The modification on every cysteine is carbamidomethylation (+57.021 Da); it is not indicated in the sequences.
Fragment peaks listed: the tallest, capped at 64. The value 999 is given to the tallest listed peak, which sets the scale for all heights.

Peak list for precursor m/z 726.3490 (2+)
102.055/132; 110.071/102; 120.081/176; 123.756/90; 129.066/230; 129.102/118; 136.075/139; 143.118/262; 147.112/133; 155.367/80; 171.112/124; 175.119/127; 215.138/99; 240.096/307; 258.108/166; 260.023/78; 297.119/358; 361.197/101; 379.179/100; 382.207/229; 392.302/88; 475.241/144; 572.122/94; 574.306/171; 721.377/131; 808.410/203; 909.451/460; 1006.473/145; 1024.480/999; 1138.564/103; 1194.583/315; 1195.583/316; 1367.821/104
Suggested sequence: EQGIDTSFVNWR
Confidence: 0.99
Runners-up: none
Modifications: none
Precursor error: -0.4 ppm
Explained intensity: 72%
Backbone bonds with an ion: 9 of 11
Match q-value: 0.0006
Neutral mass: 1450.683 Da
Peak assignments: a1 = 102.055, immonium F = 120.081, internal GI-CO = 143.118, internal GI = 171.112, y1 = 175.119, b2-H2O = 240.096, b2 = 258.108, b3-H2O = 297.119, y2 = 361.197, y3 = 475.241, y4 = 574.306, y5 = 721.377, y6 = 808.410, y7 = 909.451, y8-H2O = 1006.473, y8 = 1024.480, y10 = 1194.583, y10 M+1 = 1195.583

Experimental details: Metaproteomics of free-living bacterioplankton (0.2–3 µm) during a North Sea spring phytoplankton bloom, sampled at 7 am and 9 pm on three consecutive days to resolve semi-diurnal changes, plus single morning samples six days before and four days after to capture longer-term changes. Each filter was analysed in replicate by gel fractionation LC-MS/MS. Conditions of this sample: organism: bacterioplankton community (unclassified bacteria); material: seawater, 0.2-3 µm filter fraction (free-living bacteria); setting: coastal North Sea, 1 m depth, spring phytoplankton bloom; time: sampling day 7; time of day: 9 pm (late); fraction: gel slice 20. Enzymatic digestion was performed using trypsin. These are HCD spectra acquired on Q Exactive.